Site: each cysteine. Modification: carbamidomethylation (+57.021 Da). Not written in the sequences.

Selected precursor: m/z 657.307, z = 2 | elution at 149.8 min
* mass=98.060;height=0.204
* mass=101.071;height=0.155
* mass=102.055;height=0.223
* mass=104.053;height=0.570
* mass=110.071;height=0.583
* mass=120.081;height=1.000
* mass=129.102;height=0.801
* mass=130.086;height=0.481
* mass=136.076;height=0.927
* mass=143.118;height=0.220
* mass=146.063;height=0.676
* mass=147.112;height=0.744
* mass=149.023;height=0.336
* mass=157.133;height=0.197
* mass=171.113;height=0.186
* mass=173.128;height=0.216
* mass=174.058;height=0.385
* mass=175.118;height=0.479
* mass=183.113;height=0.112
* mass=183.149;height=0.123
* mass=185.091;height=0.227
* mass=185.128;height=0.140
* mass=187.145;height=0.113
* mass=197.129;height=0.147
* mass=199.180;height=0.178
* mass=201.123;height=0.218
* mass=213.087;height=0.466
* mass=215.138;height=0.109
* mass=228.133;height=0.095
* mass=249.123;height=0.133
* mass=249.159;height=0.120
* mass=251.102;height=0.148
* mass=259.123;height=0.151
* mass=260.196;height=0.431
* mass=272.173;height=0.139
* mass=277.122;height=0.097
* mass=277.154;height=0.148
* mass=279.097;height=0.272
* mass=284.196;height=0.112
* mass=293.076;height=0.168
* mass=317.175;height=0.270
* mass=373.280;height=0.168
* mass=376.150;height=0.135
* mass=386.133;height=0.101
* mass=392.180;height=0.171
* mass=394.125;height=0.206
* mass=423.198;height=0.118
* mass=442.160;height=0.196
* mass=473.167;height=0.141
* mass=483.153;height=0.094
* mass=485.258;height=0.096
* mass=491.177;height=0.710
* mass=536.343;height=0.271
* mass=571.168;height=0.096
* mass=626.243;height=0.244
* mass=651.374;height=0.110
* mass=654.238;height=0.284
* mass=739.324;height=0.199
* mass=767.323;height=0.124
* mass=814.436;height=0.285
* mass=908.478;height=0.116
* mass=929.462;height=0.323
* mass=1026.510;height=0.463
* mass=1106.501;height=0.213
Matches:
* (+42.01)-MNPDYDYLLK (prob. 99%)
Modified residues: acetylation on the N-terminus
Formula: C60H88N12O19S
Calculated mass: 1312.6009 Da
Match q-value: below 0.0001
Protein: Putative rab15, 13, 10, 1, 35, 5, and (A0A3Q0KV72)
Location: 1-10
Species: Schistosoma mansoni
Order not fixed by the main ion series: none
Ion assignments:
104.053,imm. M
129.102,y1-H2O
130.086,y1-NH3
136.076,imm. Y
146.063,a1
147.112,y1
174.058,b1
260.196,y2
373.280,y3
376.150,internal PDY
392.180,internal DYL
394.125,internal DYD
442.160,internal YDY
483.153,b4-NH3
491.177,internal PDYD
536.343,y4
651.374,y5
654.238,internal PDYDY
767.323,internal PDYDYL
814.436,y6
929.462,y7
1026.510,y8

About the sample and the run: The sample analysed here came from Schistosoma mansoni. The proteins had been digested by trypsin.